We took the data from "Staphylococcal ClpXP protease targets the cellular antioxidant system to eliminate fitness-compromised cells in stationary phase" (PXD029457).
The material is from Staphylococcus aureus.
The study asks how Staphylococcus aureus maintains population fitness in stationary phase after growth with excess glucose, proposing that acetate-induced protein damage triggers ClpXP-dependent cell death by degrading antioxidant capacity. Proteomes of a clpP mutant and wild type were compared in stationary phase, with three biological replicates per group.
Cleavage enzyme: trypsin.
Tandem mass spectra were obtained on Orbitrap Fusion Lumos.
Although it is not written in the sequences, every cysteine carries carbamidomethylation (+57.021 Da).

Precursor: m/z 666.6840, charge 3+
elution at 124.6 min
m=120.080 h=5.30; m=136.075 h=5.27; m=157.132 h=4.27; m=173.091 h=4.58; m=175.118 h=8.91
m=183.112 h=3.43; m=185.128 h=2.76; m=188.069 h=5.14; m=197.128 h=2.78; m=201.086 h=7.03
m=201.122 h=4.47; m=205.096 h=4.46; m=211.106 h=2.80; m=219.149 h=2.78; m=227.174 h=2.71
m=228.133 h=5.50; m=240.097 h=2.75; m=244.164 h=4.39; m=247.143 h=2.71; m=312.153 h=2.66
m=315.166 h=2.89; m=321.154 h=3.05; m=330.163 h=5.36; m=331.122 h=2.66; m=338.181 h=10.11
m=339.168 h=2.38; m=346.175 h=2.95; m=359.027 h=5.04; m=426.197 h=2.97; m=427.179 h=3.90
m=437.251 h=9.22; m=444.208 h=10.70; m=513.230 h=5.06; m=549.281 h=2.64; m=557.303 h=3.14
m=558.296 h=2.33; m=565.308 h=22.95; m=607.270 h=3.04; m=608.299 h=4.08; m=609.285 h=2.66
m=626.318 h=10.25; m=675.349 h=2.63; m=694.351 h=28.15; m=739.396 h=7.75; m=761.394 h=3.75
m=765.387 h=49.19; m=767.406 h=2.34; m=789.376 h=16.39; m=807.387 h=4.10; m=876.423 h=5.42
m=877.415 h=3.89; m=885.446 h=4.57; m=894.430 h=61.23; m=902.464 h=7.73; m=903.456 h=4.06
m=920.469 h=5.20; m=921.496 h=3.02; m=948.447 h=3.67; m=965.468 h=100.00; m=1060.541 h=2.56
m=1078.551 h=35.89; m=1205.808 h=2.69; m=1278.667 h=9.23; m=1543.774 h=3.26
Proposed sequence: INSELYSIIAEAEQVYR, fairly high, 90%
Bond coverage: 14 of 16
Protein: ATP-dependent helicase/nuclease subunit A (addA, Q99VC3)
Location: 1101-1117
Organism: Staphylococcus aureus
Measured neutral mass: 1997.030 Da
Specificity: one end was not made by the enzyme
Order taken from the database: I1-N2, L5-Y6
Annotated peaks:
| m/z | ion |
|---|---|
| 136.08 | immonium Y |
| 157.13 | int(IA-CO) |
| 173.09 | int(AE-CO) |
| 175.12 | y1 |
| 183.11 | int(SI-H2O) |
| 185.13 | int(IA) |
| 201.09 | int(AE) |
| 201.12 | int(SI) |
| 211.11 | b2-NH3 |
| 227.17 | int(II) |
| 228.13 | b2 |
| 312.15 | int(SEL-H2O) |
| 315.17 | b3 |
| 321.15 | y2-NH3 |
| 330.16 | int(SEL) |
| 331.12 | int(NSE) |
| 338.18 | y2 |
| 339.17 | y5-NH3²⁺ |
| 426.20 | b4-H2O |
| 427.18 | b4-NH3 |
| 437.25 | y3 |
| 444.21 | b4 |
| 565.31 | y4 |
| 694.35 | y5 |
| 765.39 | y6 |
| 789.38 | b7-H2O |
| 807.39 | b7 |
| 876.42 | y7-H2O |
| 894.43 | y7 |
| 902.46 | b8-H2O |
| 920.47 | b8 |
| 948.45 | y8-NH3 |
| 965.47 | y8 |
| 1060.54 | y9-H2O |
| 1078.55 | y9 |
| 1278.67 | y11 |
| 1543.77 | b14-H2O |